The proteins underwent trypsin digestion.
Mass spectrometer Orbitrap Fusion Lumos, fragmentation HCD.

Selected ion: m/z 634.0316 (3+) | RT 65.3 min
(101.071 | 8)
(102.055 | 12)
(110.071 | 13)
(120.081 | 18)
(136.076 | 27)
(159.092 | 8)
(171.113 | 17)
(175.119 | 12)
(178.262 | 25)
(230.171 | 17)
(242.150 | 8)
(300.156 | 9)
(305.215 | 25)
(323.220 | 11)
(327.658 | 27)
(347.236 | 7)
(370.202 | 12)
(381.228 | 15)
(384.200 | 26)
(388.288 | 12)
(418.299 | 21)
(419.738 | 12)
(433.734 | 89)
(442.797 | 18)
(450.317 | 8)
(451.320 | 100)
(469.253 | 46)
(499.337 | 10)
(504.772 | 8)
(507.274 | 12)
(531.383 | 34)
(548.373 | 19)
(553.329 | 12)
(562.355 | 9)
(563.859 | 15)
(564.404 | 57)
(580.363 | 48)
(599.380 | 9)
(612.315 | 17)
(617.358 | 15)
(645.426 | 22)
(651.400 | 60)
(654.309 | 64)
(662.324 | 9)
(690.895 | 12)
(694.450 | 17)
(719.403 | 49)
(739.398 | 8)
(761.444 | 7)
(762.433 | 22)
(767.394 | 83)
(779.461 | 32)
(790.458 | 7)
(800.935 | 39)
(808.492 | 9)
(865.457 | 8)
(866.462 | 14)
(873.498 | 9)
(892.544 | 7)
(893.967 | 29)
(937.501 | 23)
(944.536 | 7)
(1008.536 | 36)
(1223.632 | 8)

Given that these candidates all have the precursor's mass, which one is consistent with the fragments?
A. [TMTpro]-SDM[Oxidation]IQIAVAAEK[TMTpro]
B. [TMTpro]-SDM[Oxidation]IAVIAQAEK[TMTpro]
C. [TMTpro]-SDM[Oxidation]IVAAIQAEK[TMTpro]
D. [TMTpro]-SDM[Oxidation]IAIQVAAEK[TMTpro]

Option C, [TMTpro]-SDM[Oxidation]IVAAIQAEK[TMTpro]. The matched b and y ions number 8 for A, 8 for B, 11 for C and 6 for D.

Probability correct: 0.99
Assigned peaks:
- y1, 451.320
- b4, 767.394
- b3, 654.309
- y3, 651.400
- y2, 580.363
- b7, 1008.536
- y4, 779.461
- whole tag, 305.215
- b6, 937.501
- y4-17, 762.433
- y4-18^2+, 381.228
- b5, 866.462
- b2, 507.274
- imm. E, 102.055
- b6-64, 873.498
- y2-18, 562.355
- internal VAA, 242.150
- imm. Q, 101.071
- a4, 739.398
- y5, 892.544
- b7-64, 944.536
- y4-18, 761.444